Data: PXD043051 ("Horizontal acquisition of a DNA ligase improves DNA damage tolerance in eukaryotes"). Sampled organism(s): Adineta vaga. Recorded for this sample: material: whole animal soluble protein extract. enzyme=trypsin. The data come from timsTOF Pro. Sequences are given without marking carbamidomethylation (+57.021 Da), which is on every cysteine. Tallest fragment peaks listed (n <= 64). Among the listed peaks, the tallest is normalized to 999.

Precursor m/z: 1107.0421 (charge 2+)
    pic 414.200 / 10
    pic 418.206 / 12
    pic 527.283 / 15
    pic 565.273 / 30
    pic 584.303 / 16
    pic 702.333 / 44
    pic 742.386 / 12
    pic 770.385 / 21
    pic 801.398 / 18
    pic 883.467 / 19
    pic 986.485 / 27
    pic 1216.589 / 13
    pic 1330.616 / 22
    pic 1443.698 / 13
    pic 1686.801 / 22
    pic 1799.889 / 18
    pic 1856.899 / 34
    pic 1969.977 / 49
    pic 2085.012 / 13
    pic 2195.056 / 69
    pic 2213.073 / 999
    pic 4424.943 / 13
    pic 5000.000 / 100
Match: GADIGVGWVDQTGRVHFQDR
Confidence in the match: 0.90
Calculated mass: 2212.0774 Da
Precursor mass error: -3.5 ppm
Intensity explained: 77%
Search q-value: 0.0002
Source protein: DOMON domain-containing protein (EDS130_LOCUS37117, A0A815LYU6)
Residues: 81-100
Precursor neutral mass: 2212.070 Da
Marked peaks:
    pic 414.200 / 10 [b5]
    pic 418.206 / 12 [y3]
    pic 527.283 / 15 [unknown]
    pic 565.273 / 30 [y4]
    pic 584.303 / 16 [unknown]
    pic 702.333 / 44 [y5]
    pic 742.386 / 12 [unknown]
    pic 770.385 / 21 [unknown]
    pic 801.398 / 18 [y6]
    pic 883.467 / 19 [unknown]
    pic 986.485 / 27 [unknown]
    pic 1216.589 / 13 [unknown]
    pic 1330.616 / 22 [unknown]
    pic 1443.698 / 13 [unknown]
    pic 1686.801 / 22 [unknown]
    pic 1799.889 / 18 [y15]
    pic 1856.899 / 34 [y16]
    pic 1969.977 / 49 [y17]
    pic 2085.012 / 13 [y18]
    pic 2195.056 / 69 [unknown]
    pic 2213.073 / 999 [prec]
    pic 4424.943 / 13 [unknown]
    pic 5000.000 / 100 [unknown]